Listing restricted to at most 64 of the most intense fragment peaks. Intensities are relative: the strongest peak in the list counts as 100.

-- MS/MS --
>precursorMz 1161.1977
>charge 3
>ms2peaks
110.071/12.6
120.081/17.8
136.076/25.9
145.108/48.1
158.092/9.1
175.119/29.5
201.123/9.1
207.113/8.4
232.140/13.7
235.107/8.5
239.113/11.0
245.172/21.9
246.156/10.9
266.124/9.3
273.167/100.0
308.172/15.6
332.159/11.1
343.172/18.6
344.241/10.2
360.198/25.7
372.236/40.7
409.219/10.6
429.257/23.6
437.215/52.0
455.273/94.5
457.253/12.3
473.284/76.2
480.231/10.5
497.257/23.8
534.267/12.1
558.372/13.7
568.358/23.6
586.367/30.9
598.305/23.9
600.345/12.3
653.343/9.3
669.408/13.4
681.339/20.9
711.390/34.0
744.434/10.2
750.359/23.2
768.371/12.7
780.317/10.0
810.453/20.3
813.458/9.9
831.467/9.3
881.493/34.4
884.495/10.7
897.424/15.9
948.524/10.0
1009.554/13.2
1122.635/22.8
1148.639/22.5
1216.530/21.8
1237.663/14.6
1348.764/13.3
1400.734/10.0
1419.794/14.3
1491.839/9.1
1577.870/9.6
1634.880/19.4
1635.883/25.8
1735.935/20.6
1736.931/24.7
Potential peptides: {"(+144.10)-YEPFSFADDIGSNNC(+57.02)GYYDLQAVLTHQGR": 0.99}
Modified residues: an iTRAQ 4-plex tag on the N-terminus and carbamidomethylation on C15; Elemental formula: C151[13C]3H221N40[15N]O50S; Calculated mass: 3480.5803 Da; Explained intensity: 48%; Cleavages seen: 18 of 28; Protein: Ubiquitin carboxyl-terminal hydrolase 14 (Usp14, Q9JMA1); Protein's organism: Mus musculus; Residues the ladder does not order: F6-D9, I10-Y17
Annotated peaks: 110.071 = imm. H, 120.081 = imm. F, 136.076 = imm. Y, 145.108 = cleaved tag, 158.092 = y1-NH3, 175.119 = y1, 207.113 = internal-FS-CO, 232.140 = y2, 235.107 = internal-FS, 239.113 = internal-TH, 266.124 = internal-HQ, 308.172 = b1, 332.159 = internal-PFS, 343.172 = y3-NH3, 360.198 = y3, 409.219 = a2, 437.215 = b2, 480.231 = y4-NH3, 497.257 = y4, 534.267 = b3, 598.305 = y5, 653.343 = a4, 681.339 = b4, 711.390 = y6, 750.359 = b5-H2O, 768.371 = b5, 810.453 = y7, 881.493 = y8, 897.424 = b6-H2O, 1009.554 = y9, 1122.635 = y10, 1216.530 = b9, 1237.663 = y11, 1400.734 = y12

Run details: The sample derives from Mus musculus. Experimental condition: material: sperm; itraq mix: Cmtm4 knockout and wild type. enzyme=trypsin. These spectra were measured on Q Exactive.